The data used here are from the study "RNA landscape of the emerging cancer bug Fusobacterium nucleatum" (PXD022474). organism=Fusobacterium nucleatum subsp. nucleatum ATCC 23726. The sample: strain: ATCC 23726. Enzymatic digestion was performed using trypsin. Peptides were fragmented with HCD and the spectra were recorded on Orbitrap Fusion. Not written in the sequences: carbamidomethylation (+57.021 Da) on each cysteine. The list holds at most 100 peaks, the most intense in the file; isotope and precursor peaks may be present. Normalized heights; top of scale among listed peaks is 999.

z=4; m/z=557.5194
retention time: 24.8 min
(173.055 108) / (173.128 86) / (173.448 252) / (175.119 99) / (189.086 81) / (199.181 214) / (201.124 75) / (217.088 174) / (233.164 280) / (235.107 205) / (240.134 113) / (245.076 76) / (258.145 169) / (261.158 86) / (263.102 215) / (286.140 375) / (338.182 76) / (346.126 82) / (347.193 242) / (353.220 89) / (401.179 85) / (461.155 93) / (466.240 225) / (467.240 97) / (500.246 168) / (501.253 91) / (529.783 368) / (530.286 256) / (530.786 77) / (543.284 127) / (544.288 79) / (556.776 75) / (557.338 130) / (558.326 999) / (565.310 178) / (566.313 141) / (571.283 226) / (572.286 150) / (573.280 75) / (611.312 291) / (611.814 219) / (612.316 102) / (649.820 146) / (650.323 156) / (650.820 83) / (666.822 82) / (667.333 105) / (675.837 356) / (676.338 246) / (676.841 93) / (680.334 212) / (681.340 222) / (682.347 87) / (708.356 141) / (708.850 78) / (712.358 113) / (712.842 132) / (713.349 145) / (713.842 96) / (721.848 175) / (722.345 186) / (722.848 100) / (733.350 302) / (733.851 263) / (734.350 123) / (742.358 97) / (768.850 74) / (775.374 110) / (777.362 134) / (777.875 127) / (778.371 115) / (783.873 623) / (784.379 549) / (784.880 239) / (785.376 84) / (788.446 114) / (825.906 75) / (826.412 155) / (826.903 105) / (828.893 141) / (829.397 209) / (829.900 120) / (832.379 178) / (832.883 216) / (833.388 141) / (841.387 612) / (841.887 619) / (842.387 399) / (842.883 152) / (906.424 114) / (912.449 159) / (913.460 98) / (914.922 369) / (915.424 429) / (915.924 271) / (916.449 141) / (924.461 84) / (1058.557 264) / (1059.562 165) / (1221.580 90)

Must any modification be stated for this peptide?
Negative.

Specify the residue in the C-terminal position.
Lysine, i.e. K.

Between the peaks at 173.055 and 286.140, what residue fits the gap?
Taking the difference yields 113.085, in agreement with leucine or isoleucine (L/I), residue mass 113.084.

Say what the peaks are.
347.193 y3 +AEK, 1058.557 y9, 529.783 y9 2+, 611.312 y10 2+ +Y, 675.837 y11 2+ +E, 733.350 y12 2+ +D, 783.873 y13 2+ +T, 841.387 y14 2+ +D, 914.922 y15 2+ +F, 173.055 b2 +GD, 286.140 b3 +I, 768.850 b13 2+, 832.379 y14-H2O 2+, 832.883 y14-NH3 2+, 258.145 a3, 233.164 internal-IF-CO, 235.107 internal-FD-CO, 245.076 internal-DE, 261.158 internal-IF, 263.102 internal-FD, 346.126 internal-TDE, 461.155 internal-DTDE, 530.286 y9 2+ 13C, 530.786 y9 2+ 13C2, 611.814 y10 2+ 13C, 612.316 y10 2+ 13C2, 676.338 y11 2+ 13C, 676.841 y11 2+ 13C2, 733.851 y12 2+ 13C, 734.350 y12 2+ 13C2, 784.379 y13 2+ 13C, 784.880 y13 2+ 13C2, 785.376 y13 2+ 13C3, 833.388 y14-NH3 2+ 13C, 841.887 y14 2+ 13C, 842.387 y14 2+ 13C2, 842.883 y14 2+ 13C3, 915.424 y15 2+ 13C, 915.924 y15 2+ 13C2, 1059.562 y9 13C

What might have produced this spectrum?
GDIIFDTDEYPNRKTDAEK, probability 99%